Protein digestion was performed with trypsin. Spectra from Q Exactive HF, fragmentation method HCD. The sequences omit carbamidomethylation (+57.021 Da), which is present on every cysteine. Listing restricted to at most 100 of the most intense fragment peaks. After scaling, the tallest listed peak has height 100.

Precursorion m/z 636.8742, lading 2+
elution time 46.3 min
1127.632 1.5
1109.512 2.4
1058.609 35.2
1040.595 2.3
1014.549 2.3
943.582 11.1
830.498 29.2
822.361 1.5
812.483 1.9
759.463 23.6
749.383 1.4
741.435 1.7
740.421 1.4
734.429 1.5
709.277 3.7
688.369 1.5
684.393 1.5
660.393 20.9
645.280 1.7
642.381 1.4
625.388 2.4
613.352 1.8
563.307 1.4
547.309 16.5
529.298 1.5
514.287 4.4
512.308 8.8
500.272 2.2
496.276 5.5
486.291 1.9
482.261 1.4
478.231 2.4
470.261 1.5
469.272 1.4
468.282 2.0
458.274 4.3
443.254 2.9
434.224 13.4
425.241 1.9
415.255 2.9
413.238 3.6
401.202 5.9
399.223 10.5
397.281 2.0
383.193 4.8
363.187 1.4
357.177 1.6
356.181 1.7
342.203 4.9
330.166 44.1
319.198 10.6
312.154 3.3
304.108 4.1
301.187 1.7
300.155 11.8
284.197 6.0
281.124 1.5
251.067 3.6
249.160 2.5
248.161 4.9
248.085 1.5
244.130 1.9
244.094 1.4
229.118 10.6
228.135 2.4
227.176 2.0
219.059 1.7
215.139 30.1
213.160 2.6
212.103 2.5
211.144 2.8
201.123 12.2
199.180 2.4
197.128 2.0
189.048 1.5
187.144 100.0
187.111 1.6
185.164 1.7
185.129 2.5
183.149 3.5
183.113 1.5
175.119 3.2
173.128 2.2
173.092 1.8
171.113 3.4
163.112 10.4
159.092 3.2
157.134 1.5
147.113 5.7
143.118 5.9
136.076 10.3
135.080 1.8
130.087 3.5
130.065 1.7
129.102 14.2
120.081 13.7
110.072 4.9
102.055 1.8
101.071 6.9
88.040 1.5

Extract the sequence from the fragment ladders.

The 2+ precursor at m/z 636.8742 corresponds to a neutral mass of 1271.734 Da.

Beginning at water plus a proton (19.018), read the y ions from the C-terminus:
y1 147.113: +128.095 = K
y2 248.161: +101.048 = T
y3 319.198: +71.037 = A
y4 434.224: +115.026 = D
y5 547.309: +113.085 = L/I
y6 660.393: +113.084 = L/I
y7 759.463: +99.070 = V
y8 830.498: +71.035 = A
y9 943.582: +113.084 = L/I
y10 1058.609: +115.027 = D
Step from the final y ion to the whole peptide (MH+): 214.13 = a mass that would fit L/I + T

b series, read from the N-terminus, starting from a proton (1.007):
b2 215.139: +214.132 = a mass that would fit L/I + T
b3 330.166: +115.027 = D
b4 443.254: +113.088 = L/I
b5 514.287: +71.033 = A
b6 613.352: +99.065 = V

These steps get as far as (214.132 Da)DLAVLLDATK, leaving the gaps open. I and L are not distinguished.

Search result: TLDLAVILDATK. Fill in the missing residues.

214.132 = TL (calculated 214.132)
Calculated mass 1271.734 Da; observed 1271.734 Da.

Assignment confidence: almost certain
Marked peaks: 88.040 (imm D), 129.102 (y1-H2O), 130.087 (y1-NH3), 143.118 (internal AV-CO), 147.113 (y1), 157.134 (internal LA-CO), 171.113 (internal AV), 173.092 (internal AT), 185.129 (internal LA), 185.164 (internal VI-CO), 187.144 (a2), 197.128 (b2-H2O), 199.180 (internal IL-CO), 201.123 (internal LD-CO), 213.160 (internal VI), 215.139 (b2), 227.176 (internal IL), 229.118 (internal LD), 248.161 (y2), 284.197 (internal LAV), 300.155 (internal DLA), 301.187 (y3-H2O), 312.154 (b3-H2O), 319.198 (y3), 330.166 (b3), 342.203 (internal LDL), 397.281 (internal LAVI), 399.223 (internal DLAV), 401.202 (internal LDAT), 413.238 (internal LDLA), 415.255 (a4), 425.241 (b4-H2O), 434.224 (y4), 443.254 (b4), 486.291 (a5), 496.276 (b5-H2O), 514.287 (b5), 529.298 (y5-H2O), 547.309 (y5), 613.352 (b6), 642.381 (y6-H2O), 660.393 (y6), 759.463 (y7), 812.483 (y8-H2O), 830.498 (y8), 943.582 (y9), 1040.595 (y10-H2O), 1058.609 (y10)